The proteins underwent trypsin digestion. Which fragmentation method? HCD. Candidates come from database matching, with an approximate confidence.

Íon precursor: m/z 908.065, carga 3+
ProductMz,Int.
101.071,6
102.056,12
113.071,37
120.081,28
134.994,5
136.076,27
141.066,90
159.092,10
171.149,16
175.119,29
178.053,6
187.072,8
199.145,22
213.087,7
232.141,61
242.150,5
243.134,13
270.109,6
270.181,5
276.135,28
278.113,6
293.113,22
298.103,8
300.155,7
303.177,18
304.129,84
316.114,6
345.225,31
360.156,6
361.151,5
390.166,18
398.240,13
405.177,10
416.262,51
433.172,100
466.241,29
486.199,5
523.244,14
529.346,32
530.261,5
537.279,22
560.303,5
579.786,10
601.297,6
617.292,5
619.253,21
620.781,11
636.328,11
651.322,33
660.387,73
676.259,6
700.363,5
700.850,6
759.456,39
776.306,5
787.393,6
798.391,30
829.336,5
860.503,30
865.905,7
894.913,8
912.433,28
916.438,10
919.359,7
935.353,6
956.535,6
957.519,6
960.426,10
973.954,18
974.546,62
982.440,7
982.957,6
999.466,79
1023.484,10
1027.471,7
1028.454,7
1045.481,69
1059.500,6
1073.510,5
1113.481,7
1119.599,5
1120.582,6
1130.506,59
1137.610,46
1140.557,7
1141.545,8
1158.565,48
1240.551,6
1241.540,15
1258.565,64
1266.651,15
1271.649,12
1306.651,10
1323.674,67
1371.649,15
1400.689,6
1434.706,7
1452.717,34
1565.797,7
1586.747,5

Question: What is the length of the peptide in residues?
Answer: Its length is 22 residues.

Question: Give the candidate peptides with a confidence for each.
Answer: (carb)-PYEWNDSGPDFIQMSNFNAYQR - 0.99

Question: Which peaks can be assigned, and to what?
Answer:
101.071 imm. Q
102.056 imm. E
113.071 a1
120.081 imm. F
136.076 imm. Y
141.066 b1
159.092 imm. W
175.119 y1
213.087 int. PD
242.150 int. IQ
270.109 int. GPD
276.135 a2
293.113 int. YE
303.177 y2
304.129 b2
360.156 int. PDF
405.177 a3
433.172 b3
466.241 y3
537.279 y4
601.297 int. PDFIQ
619.253 b4
620.781 y10-H2O++
651.322 y5
798.391 y6
865.905 y14++
912.433 y7
935.353 b7
982.440 y8-NH3
999.466 y8
1113.481 y9-NH3
1130.506 y9
1240.551 y10-H2O
1241.540 y10-NH3
1258.565 y10
1371.649 y11